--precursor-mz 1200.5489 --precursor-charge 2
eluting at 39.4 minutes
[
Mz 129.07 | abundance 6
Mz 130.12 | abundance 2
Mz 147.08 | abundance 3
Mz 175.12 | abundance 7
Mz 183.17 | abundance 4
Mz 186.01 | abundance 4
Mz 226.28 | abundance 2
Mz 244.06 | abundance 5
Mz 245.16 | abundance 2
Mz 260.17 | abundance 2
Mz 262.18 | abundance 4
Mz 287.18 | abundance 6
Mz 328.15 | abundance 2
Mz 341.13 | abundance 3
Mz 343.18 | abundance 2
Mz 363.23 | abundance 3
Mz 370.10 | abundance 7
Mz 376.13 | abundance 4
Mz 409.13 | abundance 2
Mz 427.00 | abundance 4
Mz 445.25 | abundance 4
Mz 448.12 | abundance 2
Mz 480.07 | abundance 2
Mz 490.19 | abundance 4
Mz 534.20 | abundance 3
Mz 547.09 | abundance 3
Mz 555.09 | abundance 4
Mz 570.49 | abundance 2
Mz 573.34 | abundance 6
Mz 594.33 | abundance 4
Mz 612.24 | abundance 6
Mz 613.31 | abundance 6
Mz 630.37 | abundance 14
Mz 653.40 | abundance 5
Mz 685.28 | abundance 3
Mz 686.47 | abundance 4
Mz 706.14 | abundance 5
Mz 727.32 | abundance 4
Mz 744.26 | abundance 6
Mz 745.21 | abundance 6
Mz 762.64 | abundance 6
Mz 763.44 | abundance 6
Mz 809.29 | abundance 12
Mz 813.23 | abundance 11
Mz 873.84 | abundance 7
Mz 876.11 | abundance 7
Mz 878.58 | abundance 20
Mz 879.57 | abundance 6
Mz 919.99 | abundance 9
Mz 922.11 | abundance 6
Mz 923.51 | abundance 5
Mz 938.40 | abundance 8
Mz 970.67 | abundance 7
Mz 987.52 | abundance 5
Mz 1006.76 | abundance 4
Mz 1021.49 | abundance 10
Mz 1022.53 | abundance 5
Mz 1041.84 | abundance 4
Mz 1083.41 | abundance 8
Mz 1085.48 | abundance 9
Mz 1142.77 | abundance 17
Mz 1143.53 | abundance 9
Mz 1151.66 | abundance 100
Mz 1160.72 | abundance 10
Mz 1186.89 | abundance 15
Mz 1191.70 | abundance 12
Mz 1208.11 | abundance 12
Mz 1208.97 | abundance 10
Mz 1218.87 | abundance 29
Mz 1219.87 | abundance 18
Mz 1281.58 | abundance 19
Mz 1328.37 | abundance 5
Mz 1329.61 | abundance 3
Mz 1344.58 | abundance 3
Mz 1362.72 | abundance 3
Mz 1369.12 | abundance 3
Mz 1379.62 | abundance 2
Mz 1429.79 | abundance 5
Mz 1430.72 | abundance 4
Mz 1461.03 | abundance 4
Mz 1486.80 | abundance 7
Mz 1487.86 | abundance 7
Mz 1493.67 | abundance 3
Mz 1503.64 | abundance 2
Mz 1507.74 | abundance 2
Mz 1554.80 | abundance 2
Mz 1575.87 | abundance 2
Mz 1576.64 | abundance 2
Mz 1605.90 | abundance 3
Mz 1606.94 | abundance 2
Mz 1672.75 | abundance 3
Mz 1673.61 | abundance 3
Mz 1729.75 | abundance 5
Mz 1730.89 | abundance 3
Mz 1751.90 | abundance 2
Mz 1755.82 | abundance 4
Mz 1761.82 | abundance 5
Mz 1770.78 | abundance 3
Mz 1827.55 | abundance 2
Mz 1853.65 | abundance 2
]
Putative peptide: not identified
Neutral mass: 2399.083 Da

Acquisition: The peptides come from proteins digested with trypsin. Spectra from Orbitrap Fusion, fragmentation method HCD. Fragment m/z values are accurate only to about 0.5.